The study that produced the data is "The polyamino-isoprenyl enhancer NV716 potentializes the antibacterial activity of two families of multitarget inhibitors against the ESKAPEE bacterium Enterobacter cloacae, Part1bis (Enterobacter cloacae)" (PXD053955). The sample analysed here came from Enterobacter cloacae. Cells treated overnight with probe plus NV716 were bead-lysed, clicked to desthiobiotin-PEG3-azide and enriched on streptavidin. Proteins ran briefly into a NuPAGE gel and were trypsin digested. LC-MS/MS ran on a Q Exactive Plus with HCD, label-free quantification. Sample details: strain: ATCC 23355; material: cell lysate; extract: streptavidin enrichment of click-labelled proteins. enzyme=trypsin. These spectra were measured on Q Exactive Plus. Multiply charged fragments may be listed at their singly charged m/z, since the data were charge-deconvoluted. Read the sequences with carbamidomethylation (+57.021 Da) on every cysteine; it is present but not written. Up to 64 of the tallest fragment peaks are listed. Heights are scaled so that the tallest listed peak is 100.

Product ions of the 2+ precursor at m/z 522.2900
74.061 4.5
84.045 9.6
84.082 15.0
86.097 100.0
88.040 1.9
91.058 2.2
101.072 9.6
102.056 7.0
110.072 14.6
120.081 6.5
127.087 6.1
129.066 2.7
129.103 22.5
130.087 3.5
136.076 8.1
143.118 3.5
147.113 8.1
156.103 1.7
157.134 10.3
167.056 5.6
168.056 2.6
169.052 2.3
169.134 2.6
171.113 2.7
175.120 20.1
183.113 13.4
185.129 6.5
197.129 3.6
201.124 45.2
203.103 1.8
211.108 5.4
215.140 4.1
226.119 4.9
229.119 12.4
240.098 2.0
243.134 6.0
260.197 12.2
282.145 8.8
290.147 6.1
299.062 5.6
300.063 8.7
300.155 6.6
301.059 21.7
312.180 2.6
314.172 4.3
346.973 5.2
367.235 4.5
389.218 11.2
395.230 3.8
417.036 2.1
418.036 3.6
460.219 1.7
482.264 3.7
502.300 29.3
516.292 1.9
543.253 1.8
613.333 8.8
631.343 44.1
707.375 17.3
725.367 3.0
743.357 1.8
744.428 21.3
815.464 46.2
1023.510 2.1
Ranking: {"EVALELVDR": "99%"}
Formula: C45H78N12O16
Monoisotopic mass: 1042.5659 Da
Explained intensity: 64%
Backbone bonds with an ion: 7 of 8
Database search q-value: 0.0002
Peak annotations: [(84.045, "immonium E-H2O"), (86.097, "immonium L/I"), (88.040, "immonium D"), (102.056, "a1"), (143.118, "VA-CO internal"), (157.134, "AL-CO internal"), (171.113, "VA internal"), (175.120, "y1"), (185.129, "AL internal"), (201.124, "a2"), (211.108, "b2-H2O"), (215.140, "LE-CO internal"), (229.119, "b2"), (243.134, "LE internal"), (282.145, "b3-H2O"), (290.147, "y2"), (300.155, "b3"), (314.172, "ALE internal"), (389.218, "y3"), (395.230, "b4-H2O"), (502.300, "y4"), (613.333, "y5-H2O"), (631.343, "y5"), (744.428, "y6"), (815.464, "y7")]